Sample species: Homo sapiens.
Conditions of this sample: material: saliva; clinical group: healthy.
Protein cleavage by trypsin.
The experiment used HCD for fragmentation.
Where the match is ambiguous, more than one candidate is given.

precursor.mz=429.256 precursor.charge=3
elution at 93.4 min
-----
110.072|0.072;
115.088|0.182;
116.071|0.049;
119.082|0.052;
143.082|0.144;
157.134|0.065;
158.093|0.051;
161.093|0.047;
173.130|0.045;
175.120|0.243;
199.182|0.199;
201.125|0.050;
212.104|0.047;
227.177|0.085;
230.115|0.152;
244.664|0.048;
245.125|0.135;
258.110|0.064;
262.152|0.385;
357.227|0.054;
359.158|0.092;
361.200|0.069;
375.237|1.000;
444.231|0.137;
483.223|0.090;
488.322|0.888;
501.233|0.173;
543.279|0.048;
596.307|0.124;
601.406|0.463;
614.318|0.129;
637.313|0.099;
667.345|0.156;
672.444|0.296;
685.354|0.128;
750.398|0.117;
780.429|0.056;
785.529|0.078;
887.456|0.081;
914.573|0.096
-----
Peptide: AATQELALLISR (confidence 99%)
PTMs: none
Molecular formula: C56H100N16O18
Calculated mass: 1284.7402 Da
Explained intensity: 87%
Bond coverage: 9 of 11
From protein: Envoplakin (EVPL, Q92817)
Organism: Homo sapiens
Neutral mass: 1284.746 Da
Residues whose order the peaks leave open: T3-Q4
What each peak is:
175.12	y1 +R
262.15	y2 +S
375.24	y3 +I
488.32	y4 +L
244.66	y4^2
601.41	y5 +L
672.44	y6 +A
785.53	y7 +L
914.57	y8 +E
143.08	b2 +AA
501.23	b5 +TQE
614.32	b6 +L
685.35	b7 +A
158.09	y1-NH3
245.13	y2-NH3
357.23	y3-H2O
483.22	b5-H2O
596.31	b6-H2O
667.35	b7-H2O
780.43	b8-H2O
115.09	a2
173.13	int. IS-CO
199.18	int. LL-CO
201.13	int. IS
212.10	int. TQ-H2O
227.18	int. LL
230.12	int. TQ
258.11	int. QE
359.16	int. TQE